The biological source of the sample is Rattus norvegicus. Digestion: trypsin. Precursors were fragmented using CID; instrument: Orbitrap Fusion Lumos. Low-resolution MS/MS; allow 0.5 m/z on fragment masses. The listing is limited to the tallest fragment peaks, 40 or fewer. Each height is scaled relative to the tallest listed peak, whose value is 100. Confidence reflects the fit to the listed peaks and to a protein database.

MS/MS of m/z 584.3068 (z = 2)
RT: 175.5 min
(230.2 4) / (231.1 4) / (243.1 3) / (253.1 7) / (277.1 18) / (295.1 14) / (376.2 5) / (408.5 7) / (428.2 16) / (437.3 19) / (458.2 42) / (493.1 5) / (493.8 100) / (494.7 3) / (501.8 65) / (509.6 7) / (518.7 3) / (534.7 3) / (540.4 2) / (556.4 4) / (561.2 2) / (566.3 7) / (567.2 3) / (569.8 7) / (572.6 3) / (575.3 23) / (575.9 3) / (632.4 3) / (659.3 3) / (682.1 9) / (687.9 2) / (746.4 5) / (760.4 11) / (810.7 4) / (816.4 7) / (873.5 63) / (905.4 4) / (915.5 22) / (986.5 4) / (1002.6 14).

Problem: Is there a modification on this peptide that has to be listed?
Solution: Yes, the peptide is modified: a TMT 6/10/11-plex tag on the N-terminus.

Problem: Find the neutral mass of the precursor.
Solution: Take the m/z, subtract 1.00728, multiply what remains by 2, and you get 1166.599 Da.

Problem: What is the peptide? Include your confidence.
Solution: (+229.16)-VDNTTIEF, 98%

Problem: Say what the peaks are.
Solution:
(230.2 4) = unknown / (231.1 4) = unknown / (243.1 3) = unknown / (253.1 7) = unknown / (277.1 18) = y2-H2O / (295.1 14) = y2 / (376.2 5) = unknown / (408.5 7) = unknown / (428.2 16) = unknown / (437.3 19) = unknown / (458.2 42) = unknown / (493.1 5) = unknown / (493.8 100) = unknown / (494.7 3) = unknown / (501.8 65) = unknown / (509.6 7) = unknown / (518.7 3) = unknown / (534.7 3) = unknown / (540.4 2) = b3-H2O / (556.4 4) = unknown / (561.2 2) = unknown / (566.3 7) = unknown / (567.2 3) = unknown / (569.8 7) = unknown / (572.6 3) = unknown / (575.3 23) = p-H2O(2+) / (575.9 3) = unknown / (632.4 3) = unknown / (659.3 3) = b4 / (682.1 9) = unknown / (687.9 2) = unknown / (746.4 5) = unknown / (760.4 11) = b5 / (810.7 4) = unknown / (816.4 7) = unknown / (873.5 63) = b6 / (905.4 4) = unknown / (915.5 22) = unknown / (986.5 4) = unknown / (1002.6 14) = b7.

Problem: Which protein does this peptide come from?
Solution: Bis(5'-nucleosyl)-tetraphosphatase [asymmetrical] (Nudt2, Q6PEC0), residues 19 to 26.

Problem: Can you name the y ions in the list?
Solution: y2.

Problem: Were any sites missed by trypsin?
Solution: It has none.

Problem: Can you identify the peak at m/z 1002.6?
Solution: That's b7 at m/z 1002.6, in other words the first 7 residues (VDNTTIE), charge 1+.